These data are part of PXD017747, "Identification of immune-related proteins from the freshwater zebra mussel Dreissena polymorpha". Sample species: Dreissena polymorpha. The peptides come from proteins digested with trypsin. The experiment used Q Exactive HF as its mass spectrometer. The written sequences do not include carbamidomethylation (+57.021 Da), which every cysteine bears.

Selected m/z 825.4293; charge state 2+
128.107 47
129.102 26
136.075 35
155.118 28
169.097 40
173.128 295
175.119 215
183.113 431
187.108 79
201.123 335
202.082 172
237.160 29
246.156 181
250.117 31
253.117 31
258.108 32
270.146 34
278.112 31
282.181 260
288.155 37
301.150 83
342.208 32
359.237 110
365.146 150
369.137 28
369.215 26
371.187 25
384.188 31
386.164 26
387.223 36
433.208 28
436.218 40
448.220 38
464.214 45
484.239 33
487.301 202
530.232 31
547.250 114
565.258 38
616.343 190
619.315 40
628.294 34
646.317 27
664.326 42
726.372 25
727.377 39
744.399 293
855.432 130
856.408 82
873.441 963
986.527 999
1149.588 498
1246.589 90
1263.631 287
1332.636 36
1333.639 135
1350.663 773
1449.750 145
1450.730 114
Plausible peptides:
  VTVSNYIEQEQIAR (0.99)
Modifications: none | Chemical formula: C71H116N20O25 | Precursor error: +1.2 ppm | Share of listed intensity explained: 88% | Protein match: Complement component C3 (DPMN_128616, A0A9D4H4B5) | Residues: 842-855 | Taxon: Dreissena polymorpha | Order not shown by the fragments: V1-T2
Fragment annotation:
m/z 136.075: imm. Y
m/z 169.097: int(VS-H2O)
m/z 173.128: a2
m/z 175.119: y1
m/z 183.113: b2-H2O
m/z 187.108: int(VS)
m/z 201.123: b2
m/z 202.082: int(SN)
m/z 246.156: y2
m/z 250.117: int(NY-CO)
m/z 258.108: int(EQ)
m/z 270.146: int(TVS-H2O)
m/z 278.112: int(NY)
m/z 282.181: b3-H2O
m/z 288.155: int(TVS)
m/z 301.150: int(VSN)
m/z 359.237: y3
m/z 365.146: int(SNY)
m/z 369.215: b4-H2O
m/z 386.164: int(QEQ)
m/z 387.223: b4
m/z 464.214: int(VSNY)
m/z 484.239: b5-NH3
m/z 487.301: y4
m/z 616.343: y5
m/z 646.317: b6-H2O
m/z 664.326: b6
m/z 727.377: y6-NH3
m/z 744.399: y6
m/z 855.432: y7-H2O
m/z 856.408: y7-NH3
m/z 873.441: y7
m/z 986.527: y8
m/z 1149.588: y9
m/z 1263.631: y10
m/z 1333.639: y11-NH3
m/z 1350.663: y11